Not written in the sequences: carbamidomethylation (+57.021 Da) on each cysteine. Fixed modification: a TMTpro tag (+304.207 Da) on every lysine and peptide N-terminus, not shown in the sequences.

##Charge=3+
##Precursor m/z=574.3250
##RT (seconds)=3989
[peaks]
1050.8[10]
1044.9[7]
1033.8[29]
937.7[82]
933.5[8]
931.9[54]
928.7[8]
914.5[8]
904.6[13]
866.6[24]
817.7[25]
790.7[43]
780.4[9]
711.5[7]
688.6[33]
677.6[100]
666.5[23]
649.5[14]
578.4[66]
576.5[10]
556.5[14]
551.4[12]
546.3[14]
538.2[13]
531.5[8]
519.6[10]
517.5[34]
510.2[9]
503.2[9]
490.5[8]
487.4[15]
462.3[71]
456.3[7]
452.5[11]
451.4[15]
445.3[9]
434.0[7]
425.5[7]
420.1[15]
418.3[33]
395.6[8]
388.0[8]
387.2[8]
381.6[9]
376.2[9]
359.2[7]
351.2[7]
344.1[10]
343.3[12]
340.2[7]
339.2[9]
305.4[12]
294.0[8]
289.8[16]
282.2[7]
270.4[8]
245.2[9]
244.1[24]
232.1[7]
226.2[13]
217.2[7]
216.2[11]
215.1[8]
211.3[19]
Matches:
1. LCVLNEILGTER	very strong
Calculated mass: 1719.9514 Da
Precursor error: +1.0 ppm
Share of listed intensity explained: 47%
Bond coverage: 7 of 11
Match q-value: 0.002
Order not fixed by the main ion series: G9-R12
Ions assigned: 462.3 (y4), 688.6 (y6), 817.7 (y7), 931.9 (y8), 1044.9 (y9), 418.3 (b1), 578.4 (b2), 677.6 (b3), 790.7 (b4), 904.6 (b5), 1033.8 (b6), 517.5 (b6^2+), 445.3 (y4-NH3), 649.5 (a3)

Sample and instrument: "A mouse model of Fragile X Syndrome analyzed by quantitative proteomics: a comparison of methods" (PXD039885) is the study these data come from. The sample was sourced from Mus musculus. Sample details: material: cerebellum; tmt mix: wild type and Fmr1 knockout. The proteins underwent trypsin digestion. Spectra from Orbitrap Eclipse, fragmentation method HCD. Fragment tolerance: 0.5 m/z.